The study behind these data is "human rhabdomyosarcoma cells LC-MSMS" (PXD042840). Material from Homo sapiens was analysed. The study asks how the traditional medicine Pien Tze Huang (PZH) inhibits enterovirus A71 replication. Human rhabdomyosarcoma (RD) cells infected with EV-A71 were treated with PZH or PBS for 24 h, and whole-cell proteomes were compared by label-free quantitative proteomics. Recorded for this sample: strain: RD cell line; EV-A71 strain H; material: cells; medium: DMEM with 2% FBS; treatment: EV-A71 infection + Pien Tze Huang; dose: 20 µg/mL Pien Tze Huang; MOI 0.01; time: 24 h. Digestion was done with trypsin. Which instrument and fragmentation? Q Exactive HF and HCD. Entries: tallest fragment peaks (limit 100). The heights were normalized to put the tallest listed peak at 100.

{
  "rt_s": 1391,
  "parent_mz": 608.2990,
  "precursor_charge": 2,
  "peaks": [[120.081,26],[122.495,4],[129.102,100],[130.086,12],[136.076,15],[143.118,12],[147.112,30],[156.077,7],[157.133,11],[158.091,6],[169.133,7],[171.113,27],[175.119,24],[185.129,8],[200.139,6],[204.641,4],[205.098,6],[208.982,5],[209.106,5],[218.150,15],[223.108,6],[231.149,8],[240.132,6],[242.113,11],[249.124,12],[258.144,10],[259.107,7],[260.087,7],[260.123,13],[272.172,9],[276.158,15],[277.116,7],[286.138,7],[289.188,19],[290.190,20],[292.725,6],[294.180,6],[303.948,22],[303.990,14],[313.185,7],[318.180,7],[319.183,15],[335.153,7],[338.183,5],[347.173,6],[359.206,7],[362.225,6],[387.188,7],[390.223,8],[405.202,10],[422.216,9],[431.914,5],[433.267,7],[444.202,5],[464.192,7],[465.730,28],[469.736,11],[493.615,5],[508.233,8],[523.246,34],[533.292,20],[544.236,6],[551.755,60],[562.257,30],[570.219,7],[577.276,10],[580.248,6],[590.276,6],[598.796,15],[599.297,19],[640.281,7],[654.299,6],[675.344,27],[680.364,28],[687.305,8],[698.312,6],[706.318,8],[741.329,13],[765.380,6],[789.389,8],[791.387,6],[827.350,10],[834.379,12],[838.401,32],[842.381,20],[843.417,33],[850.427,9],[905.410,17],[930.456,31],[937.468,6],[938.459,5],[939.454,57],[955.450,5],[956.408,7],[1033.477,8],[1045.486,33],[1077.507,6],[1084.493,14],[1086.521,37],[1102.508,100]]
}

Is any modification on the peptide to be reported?
Yes. What should be reported: deamidation on N3.

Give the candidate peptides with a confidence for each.
IGN(+0.98)SYFKEEK (confidence 99%)

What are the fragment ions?
120.08: F immonium
129.10: y1-H2O
130.09: y1-NH3
136.08: Y immonium
143.12: a2
147.11: y1
171.11: b2
258.14: a3
260.09: int(GN(+0.98)S)
276.16: y2
286.14: b3
387.19: y3-H2O
405.20: y3
422.22: y6(2+)
465.73: y7(2+)
523.25: y8(2+)
533.29: y4
551.76: y9(2+)
599.30: precursor-H2O(2+)
680.36: y5
843.42: y6
930.46: y7
1045.49: y8
1084.49: y9-H2O
1102.51: y9

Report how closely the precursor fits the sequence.
Using the theoretical m/z of 608.2982, one obtains an error of +1.3 ppm.

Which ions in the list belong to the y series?
y1, y2, y3, y4, y5, y6, y7, y8 and y9.